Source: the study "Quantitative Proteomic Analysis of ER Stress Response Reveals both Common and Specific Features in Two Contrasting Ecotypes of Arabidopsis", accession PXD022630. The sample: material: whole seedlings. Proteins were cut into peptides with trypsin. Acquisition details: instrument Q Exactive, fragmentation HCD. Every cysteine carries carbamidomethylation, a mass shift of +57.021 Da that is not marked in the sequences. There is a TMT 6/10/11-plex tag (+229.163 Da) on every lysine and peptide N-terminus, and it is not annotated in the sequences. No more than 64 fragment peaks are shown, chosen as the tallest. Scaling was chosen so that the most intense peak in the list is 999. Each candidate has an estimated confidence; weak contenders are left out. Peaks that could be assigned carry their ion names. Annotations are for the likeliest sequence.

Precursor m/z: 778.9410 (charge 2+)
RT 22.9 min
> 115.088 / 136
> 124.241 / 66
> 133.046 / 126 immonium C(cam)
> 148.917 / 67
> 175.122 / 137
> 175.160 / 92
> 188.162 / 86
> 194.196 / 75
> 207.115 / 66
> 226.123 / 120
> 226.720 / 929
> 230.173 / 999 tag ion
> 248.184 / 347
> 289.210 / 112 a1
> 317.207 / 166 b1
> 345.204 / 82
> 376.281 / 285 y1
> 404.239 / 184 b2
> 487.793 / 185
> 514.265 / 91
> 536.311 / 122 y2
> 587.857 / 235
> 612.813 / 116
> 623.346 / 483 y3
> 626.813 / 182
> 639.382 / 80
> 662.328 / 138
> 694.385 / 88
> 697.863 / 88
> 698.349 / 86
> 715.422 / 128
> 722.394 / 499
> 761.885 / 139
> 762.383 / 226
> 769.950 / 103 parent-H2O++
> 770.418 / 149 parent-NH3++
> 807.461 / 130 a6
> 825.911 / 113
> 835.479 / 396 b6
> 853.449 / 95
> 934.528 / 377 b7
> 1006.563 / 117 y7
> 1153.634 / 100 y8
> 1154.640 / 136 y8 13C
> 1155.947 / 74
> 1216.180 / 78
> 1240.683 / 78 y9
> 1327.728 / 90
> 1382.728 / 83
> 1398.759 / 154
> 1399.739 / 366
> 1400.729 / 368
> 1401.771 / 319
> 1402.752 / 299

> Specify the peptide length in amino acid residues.
10 residues long.

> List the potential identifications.
- SSFGNIVSCK - high, 99%

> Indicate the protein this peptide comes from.
Polyadenylate-binding protein 2 (PAB2, P42731), residues 145 to 154.

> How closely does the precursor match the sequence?
Calculation gives m/z 778.9290, hence an error of +15.4 ppm.

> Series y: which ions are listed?
y1, y2, y3, y7, y8 and y9.